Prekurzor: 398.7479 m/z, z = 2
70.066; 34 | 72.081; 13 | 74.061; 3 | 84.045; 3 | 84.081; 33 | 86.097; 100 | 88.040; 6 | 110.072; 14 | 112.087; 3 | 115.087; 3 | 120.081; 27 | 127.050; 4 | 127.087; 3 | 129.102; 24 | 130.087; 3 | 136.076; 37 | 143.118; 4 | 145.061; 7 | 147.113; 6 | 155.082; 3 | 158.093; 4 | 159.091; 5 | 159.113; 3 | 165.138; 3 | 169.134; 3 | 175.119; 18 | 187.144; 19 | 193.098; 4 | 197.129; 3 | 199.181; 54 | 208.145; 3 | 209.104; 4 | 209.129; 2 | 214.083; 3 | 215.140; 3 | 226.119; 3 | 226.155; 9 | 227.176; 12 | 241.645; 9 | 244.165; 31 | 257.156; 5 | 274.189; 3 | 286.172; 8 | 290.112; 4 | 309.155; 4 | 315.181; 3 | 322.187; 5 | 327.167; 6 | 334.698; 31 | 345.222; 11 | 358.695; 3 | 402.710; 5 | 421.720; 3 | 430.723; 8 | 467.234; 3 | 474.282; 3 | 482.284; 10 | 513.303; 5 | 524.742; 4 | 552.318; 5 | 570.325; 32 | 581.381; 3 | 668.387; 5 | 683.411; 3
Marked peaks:
| m/z | ion |
|---|---|
| 70.066 | imm P |
| 74.061 | imm T |
| 84.081 | imm K-NH3 |
| 86.097 | imm L/I |
| 127.087 | int(GP-CO) |
| 129.102 | y1-H2O |
| 130.087 | y1-NH3 |
| 147.113 | y1 |
| 155.082 | int(GP) |
| 199.181 | a2 |
| 226.119 | int(GPA) |
| 226.155 | y2-H2O |
| 227.176 | b2 |
| 244.165 | y2 |
| 257.156 | y5 2+ |
| 327.167 | int(GPAT) |
| 513.303 | y5 |
| 552.318 | y6-H2O |
| 570.325 | y6 |
| 683.411 | y7 |
Putative peptide: LLGPATPK (confidence 0.90)
Modifications: none
Chemical formula: C37H65N9O10
Precursor error: -5.3 ppm
Explained intensity: 54%
Bonds covered: 5 of 7
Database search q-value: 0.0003
Protein's organism: Frankia alni
Precursor neutral mass: 795.481 Da

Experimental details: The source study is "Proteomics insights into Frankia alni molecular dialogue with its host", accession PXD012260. This sample is of Frankia alni ACN14a origin. Sample conditions: strain: ACN14a. The digest was prepared with trypsin. The instrument used was Q Exactive.